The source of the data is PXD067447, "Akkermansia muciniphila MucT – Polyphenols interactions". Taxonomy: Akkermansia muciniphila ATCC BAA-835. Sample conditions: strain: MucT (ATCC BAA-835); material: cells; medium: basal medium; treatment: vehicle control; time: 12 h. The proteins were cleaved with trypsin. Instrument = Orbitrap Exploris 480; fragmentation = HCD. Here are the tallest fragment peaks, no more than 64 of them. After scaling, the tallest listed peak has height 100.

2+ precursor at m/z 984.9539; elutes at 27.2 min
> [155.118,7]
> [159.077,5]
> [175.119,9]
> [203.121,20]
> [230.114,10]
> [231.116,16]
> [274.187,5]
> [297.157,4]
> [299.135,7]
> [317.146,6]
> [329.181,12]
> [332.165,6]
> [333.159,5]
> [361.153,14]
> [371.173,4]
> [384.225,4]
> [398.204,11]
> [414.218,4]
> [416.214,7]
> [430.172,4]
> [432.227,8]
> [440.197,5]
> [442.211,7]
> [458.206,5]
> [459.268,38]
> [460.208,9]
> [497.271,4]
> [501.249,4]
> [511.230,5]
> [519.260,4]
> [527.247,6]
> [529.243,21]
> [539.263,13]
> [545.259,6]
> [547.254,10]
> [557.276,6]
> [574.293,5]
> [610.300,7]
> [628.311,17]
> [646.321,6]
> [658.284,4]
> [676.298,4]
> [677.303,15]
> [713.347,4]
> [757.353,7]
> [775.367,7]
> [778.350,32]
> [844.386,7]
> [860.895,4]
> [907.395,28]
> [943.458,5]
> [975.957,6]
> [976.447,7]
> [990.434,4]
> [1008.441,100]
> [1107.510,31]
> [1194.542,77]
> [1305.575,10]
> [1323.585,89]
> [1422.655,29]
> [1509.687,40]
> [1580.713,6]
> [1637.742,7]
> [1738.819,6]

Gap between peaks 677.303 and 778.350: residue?
The two peaks differ by 101.047; this matches threonine (T), residue mass 101.048.

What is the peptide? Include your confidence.
VMTGASVESVTETCDGQVR (very strong)

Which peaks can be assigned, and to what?
1008.441 [y9] | 1323.585 [y12] | 1194.542 [y11] | 1509.687 [y14] | 459.268 [y4] | 778.350 [y7] | 1107.510 [y10] | 1422.655 [y13] | 907.395 [y8] | 529.243 [b6-H2O] | 203.121 [a2] | 628.311 [b7-H2O] | 231.116 [b2] | 677.303 [y6] | 361.153 [internal-MTGA] | 1305.575 [y12-H2O] | 230.114 [internal-TGA] | 547.254 [b6] | 175.119 [y1] | 1637.742 [y16] | 757.353 [b8-H2O] | 976.447 [prec-NH3 2+] | 844.386 [b9-H2O] | 775.367 [b8] | 442.211 [b5-H2O] | 646.321 [b7] | 332.165 [b3] | 1580.713 [y15] | 975.957 [prec-H2O 2+] | 317.146 [internal-TGAS] | 545.259 [y10-H2O 2+] | 574.293 [y5] | 274.187 [y2] | 159.077 [internal-TG] | 943.458 [b10-H2O] | 371.173 [b4-H2O] | 990.434 [y9-H2O] | 519.260 [a6] | 860.895 [y17-H2O 2+]

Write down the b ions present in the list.
b2, b3, b6, b7 and b8.

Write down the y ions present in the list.
y1, y2, y4, y5, y6, y7, y8, y9, y10, y11, y12, y13, y14, y15 and y16.

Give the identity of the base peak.
m/z: 1008.441 | Ion: y9 | Description: the last 9 residues (TETCDGQVR), charge 1+